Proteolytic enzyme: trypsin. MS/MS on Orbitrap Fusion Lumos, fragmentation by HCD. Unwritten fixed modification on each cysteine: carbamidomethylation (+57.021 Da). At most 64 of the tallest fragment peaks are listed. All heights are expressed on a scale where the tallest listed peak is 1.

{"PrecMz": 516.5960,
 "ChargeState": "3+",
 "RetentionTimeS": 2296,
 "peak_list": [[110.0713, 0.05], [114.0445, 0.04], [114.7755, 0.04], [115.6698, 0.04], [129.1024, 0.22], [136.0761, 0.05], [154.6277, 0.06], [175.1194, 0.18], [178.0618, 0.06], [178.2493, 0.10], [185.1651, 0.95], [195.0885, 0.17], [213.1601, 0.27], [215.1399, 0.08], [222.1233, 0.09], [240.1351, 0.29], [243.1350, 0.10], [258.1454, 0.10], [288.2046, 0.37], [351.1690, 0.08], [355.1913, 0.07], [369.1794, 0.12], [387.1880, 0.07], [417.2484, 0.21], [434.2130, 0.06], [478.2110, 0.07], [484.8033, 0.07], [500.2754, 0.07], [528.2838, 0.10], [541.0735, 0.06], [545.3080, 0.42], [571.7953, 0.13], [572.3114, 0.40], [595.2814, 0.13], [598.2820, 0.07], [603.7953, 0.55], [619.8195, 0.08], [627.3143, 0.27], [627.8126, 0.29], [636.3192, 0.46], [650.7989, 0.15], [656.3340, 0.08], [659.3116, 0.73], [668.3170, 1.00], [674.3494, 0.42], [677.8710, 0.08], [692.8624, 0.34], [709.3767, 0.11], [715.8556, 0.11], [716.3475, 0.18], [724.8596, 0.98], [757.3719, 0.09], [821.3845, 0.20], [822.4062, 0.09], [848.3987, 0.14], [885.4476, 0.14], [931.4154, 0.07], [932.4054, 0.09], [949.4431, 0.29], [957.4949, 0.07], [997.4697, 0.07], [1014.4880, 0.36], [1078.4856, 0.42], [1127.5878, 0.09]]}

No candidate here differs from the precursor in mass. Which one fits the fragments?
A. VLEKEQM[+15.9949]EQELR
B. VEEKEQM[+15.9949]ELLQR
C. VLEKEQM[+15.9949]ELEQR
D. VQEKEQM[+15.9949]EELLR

Result: A, VLEKEQM[+15.9949]EQELR.

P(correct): 0.99
Assigned peaks: 175.12 y1 +R, 288.20 y2 +L, 417.25 y3 +E, 545.31 y4 +Q, 674.35 y5 +E, 821.38 y6 +M[+15.9949], 949.44 y7 +Q, 1078.49 y8 +E, 603.80 y9 2+ +K, 668.32 y10 2+ +E, 724.86 y11 2+ +L, 213.16 b2 +VL, 528.28 y4-NH3, 656.33 y5-H2O, 885.45 y7-CH4SO, 1014.49 y8-CH4SO, 571.80 y9-CH4SO 2+, 595.28 y9-NH3 2+, 636.32 y10-CH4SO 2+, 659.31 y10-H2O 2+, 692.86 y11-CH4SO 2+, 715.86 y11-H2O 2+, 716.35 y11-NH3 2+, 185.17 a2, 215.14 int. LE-CO, 240.14 int. EK-H2O, 243.14 int. LE, 258.15 int. EK, 369.18 int. EKE-H2O, 387.19 int. EKE, 500.28 int. LEKE